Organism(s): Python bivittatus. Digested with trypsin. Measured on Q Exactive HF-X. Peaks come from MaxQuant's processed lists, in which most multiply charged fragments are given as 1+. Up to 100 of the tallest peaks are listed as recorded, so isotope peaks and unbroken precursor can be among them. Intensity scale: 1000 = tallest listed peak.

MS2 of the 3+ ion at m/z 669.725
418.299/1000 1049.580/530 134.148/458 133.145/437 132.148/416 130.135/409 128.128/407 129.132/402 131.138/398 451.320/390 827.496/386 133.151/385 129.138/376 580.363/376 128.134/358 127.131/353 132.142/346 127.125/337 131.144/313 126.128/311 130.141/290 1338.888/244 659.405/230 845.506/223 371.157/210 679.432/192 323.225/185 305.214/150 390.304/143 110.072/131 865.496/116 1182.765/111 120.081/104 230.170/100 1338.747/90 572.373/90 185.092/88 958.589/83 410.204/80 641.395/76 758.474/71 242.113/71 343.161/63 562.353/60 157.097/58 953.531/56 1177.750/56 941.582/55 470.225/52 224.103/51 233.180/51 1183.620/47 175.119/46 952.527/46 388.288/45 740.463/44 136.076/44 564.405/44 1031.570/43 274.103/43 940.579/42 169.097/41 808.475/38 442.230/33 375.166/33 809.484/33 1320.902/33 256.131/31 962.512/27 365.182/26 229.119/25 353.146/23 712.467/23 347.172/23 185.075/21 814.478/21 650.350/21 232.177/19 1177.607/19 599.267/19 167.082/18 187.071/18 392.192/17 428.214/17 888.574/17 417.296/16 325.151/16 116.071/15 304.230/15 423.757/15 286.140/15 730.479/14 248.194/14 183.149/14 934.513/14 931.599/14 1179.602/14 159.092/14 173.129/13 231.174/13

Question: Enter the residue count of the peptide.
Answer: It has 14 residues.

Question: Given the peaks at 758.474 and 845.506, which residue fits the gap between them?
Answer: Difference 87.032, in line with serine (S) (residue mass 87.032).

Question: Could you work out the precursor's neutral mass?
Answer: By the relation M = (m/z − 1.00728) × 3, M is 2006.153 Da.

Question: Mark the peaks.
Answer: 451.320 y1 +K[TMTpro], 580.363 y2 +E, 679.432 y3 +V, 808.475 y4 +E, 865.496 y5 +G, 952.527 y6 +S, 1049.580 y7 +P, 418.299 b1 +[TMTpro]-I, 572.373 b3 +PG, 659.405 b4 +S, 758.474 b5 +V, 845.506 b6 +S, 958.589 b7 +I, 562.353 y2-18, 934.513 y6-18, 1031.570 y7-18, 641.395 b4-18, 740.463 b5-18, 827.496 b6-18, 940.579 b7-18, 390.304 a1, 730.479 a5, 157.097 int PS-28, 167.082 int PS-18, 185.092 int PS, 187.071 int GE, 224.103 int PGS-18, 229.119 int EV, 242.113 int PGS, 274.103 int SGE, 286.140 int GEV, 371.157 int PSGE, 428.214 int PGSVS, 470.225 int PSGEV, 599.267 int PSGEVE, 305.214 tag ion, 126.128 tag reporter, 127.125 tag reporter, 127.131 tag reporter, 128.128 tag reporter, 128.134 tag reporter, 129.132 tag reporter, 129.138 tag reporter, 130.135 tag reporter, 130.141 tag reporter, 131.138 tag reporter, 131.144 tag reporter, 132.142 tag reporter, 132.148 tag reporter, 133.145 tag reporter, 133.151 tag reporter, 134.148 tag reporter, 809.484 y4 isotope

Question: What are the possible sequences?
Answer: [TMTpro]-IPGSVSIPSGEVEK[TMTpro] (99%)